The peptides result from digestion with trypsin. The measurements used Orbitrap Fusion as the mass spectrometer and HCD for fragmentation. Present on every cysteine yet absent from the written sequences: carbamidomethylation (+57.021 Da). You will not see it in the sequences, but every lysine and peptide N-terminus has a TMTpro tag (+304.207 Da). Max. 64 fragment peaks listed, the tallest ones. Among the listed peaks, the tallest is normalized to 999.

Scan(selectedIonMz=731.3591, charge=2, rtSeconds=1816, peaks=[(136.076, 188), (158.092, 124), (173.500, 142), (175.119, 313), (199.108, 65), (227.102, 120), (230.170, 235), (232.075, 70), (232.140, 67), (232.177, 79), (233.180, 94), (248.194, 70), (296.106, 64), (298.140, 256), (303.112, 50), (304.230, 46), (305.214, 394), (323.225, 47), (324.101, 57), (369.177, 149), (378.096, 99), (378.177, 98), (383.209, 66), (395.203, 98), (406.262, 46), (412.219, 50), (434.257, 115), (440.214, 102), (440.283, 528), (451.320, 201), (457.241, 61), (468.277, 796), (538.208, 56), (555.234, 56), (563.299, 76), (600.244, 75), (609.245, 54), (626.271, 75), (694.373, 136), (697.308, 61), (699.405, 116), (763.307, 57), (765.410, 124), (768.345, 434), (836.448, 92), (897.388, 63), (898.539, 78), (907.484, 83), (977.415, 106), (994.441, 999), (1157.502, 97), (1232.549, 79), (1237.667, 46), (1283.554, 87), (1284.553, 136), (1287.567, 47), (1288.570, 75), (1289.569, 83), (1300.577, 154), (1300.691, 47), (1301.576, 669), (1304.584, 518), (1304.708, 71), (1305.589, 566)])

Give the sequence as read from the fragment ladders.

From precursor m/z 731.3591 and charge 2+, the neutral mass comes to 1460.704 Da.

y-ion ladder, read starting at the C-terminus, from H2O plus a proton (19.018):
y1 175.119: +156.101 = R
y2 232.140: +57.021 = G
y3 395.203: +163.063 = Y
y4 555.234: +160.031 = C(+57.02)
y5 626.271: +71.037 = A
y6 697.308: +71.037 = A
y7 768.345: +71.037 = A
y8 897.388: +129.043 = E
y9 994.441: +97.053 = P
Step from the final y ion to the whole peptide (MH+): 467.27 = Y with the terminal +304.21

b ions, from the N-terminus, starting at a proton (1.007):
b1 468.277: +467.270 = Y with the terminal +304.21
b3 694.373: +226.096 = a gap consistent with E + P
b4 765.410: +71.037 = A
b5 836.448: +71.038 = A
b6 907.484: +71.036 = A

This spectrum was matched to YPEAAACYGR, which has a computed mass of 1460.704 Da.

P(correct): 99%
Fragment ions:
| m/z | ion |
|---|---|
| 136.076 | immonium Y |
| 158.092 | y1-NH3 |
| 175.119 | y1 |
| 199.108 | internal PE-CO |
| 227.102 | internal PE |
| 232.075 | internal AC |
| 232.140 | y2 |
| 296.106 | internal CY-CO |
| 298.140 | internal PEA |
| 303.112 | internal AAC |
| 305.214 | whole tag |
| 324.101 | internal CY |
| 369.177 | internal PEAA |
| 378.177 | y3-NH3 |
| 395.203 | y3 |
| 440.214 | internal PEAAA |
| 440.283 | a1 |
| 468.277 | b1 |
| 538.208 | y4-NH3 |
| 555.234 | y4 |
| 600.244 | internal PEAAAC |
| 609.245 | y5-NH3 |
| 626.271 | y5 |
| 694.373 | b3 |
| 697.308 | y6 |
| 765.410 | b4 |
| 768.345 | y7 |
| 836.448 | b5 |
| 897.388 | y8 |
| 907.484 | b6 |
| 977.415 | y9-NH3 |
| 994.441 | y9 |